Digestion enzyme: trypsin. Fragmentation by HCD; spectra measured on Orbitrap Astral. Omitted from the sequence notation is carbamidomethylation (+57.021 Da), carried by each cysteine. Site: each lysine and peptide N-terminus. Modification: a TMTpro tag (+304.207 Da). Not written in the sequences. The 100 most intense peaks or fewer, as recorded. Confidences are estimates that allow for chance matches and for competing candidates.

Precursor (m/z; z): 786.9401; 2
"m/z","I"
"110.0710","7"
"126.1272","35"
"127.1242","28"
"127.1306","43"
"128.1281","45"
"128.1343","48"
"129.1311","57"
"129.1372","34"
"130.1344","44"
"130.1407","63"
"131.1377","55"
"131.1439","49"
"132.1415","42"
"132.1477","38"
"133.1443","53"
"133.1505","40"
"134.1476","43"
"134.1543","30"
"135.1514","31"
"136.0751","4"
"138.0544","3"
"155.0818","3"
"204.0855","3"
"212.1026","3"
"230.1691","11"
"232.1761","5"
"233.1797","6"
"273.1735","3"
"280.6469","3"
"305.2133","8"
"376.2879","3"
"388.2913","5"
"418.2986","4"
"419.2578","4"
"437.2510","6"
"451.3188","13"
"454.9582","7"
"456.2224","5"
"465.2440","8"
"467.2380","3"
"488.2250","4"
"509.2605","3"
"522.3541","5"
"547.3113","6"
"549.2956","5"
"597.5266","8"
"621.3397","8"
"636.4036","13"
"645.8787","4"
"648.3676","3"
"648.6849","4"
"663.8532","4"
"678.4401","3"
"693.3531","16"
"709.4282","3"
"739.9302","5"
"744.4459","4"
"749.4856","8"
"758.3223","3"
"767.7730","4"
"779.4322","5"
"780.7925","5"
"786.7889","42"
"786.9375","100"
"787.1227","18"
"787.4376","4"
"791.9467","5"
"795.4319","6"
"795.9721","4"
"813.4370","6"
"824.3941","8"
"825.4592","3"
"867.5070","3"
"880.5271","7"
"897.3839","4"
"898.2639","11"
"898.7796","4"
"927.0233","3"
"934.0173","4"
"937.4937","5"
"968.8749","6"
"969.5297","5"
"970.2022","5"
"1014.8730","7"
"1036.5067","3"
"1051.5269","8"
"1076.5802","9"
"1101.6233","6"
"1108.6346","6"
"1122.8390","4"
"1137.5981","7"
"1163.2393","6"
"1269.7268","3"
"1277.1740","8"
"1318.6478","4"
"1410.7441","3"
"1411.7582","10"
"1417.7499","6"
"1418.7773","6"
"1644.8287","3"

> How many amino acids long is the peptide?
The peptide has 8 residues.

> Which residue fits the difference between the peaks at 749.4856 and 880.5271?
The gap equals 131.0415 and corresponds to methionine (M), which has a residue mass of 131.0405.

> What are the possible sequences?
  CIDMLNAK | near certain, 99%

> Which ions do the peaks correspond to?
126.1272,reporter ion
127.1242,reporter ion
127.1306,reporter ion
128.1281,reporter ion
128.1343,reporter ion
129.1311,reporter ion
129.1372,reporter ion
130.1344,reporter ion
130.1407,reporter ion
131.1377,reporter ion
131.1439,reporter ion
132.1415,reporter ion
132.1477,reporter ion
133.1443,reporter ion
133.1505,reporter ion
134.1476,reporter ion
134.1543,reporter ion
135.1514,reporter ion
305.2133,cleaved tag
437.2510,a1
451.3188,y1
465.2440,b1
522.3541,y2
636.4036,y3
693.3531,b3
749.4856,y4
786.9375,prec(2+)
787.4376,prec(2+) isotope
824.3941,b4
880.5271,y5
937.4937,b5
1051.5269,b6
1108.6346,y7

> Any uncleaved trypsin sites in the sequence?
Missed sites: 0.

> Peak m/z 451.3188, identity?
The m/z 451.3188 peak is y1, meaning the last residue (K), charge 1+.

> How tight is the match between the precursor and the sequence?
m/z calculated: 786.9403. Resulting error: -0.3 ppm.